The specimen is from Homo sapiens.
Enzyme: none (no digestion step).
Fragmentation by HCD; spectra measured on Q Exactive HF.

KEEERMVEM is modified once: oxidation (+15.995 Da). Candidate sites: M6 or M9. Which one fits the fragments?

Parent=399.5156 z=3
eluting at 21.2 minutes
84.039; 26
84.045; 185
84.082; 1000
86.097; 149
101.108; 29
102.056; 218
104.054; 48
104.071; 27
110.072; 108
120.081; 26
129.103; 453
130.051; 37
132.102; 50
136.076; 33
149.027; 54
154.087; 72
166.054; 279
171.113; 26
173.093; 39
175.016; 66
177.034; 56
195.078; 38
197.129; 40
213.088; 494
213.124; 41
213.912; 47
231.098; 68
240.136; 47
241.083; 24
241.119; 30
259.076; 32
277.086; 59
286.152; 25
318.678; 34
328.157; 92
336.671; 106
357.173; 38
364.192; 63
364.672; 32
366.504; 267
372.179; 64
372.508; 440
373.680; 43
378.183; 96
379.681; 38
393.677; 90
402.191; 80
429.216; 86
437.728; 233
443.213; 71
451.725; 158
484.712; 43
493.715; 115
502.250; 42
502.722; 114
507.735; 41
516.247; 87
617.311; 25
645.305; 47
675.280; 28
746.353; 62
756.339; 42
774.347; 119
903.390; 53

The assignment to M9 agrees with y(1) at 166.054, b(7)++ at 451.725 and b(8)++ at 516.247, while the assignment to M6 does not. Localized to M9: KEEERMVEM(ox).

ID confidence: confident
Fragment matches: 166.05 [y(1)] | 336.67 [b(5)++] | 402.19 [b(6)++] | 451.73 [b(7)++] | 516.25 [b(8)++] | 231.10 [y(2)-CH4SO] | 277.09 [y(2)-H2O] | 617.31 [y(5)-CH4SO] | 746.35 [y(6)-CH4SO] | 240.14 [b(2)-H2O] | 241.12 [b(2)-NH3] | 328.16 [b(5)-NH3++] | 393.68 [b(6)-NH3++] | 443.21 [b(7)-NH3++] | 507.74 [b(8)-NH3++] | 101.11 [a(1)] | 378.18 [precursor-CH4SO+++] | 84.05 [imm E-H2O] | 84.08 [imm K-NH3] | 102.06 [imm E] | 104.05 [imm M]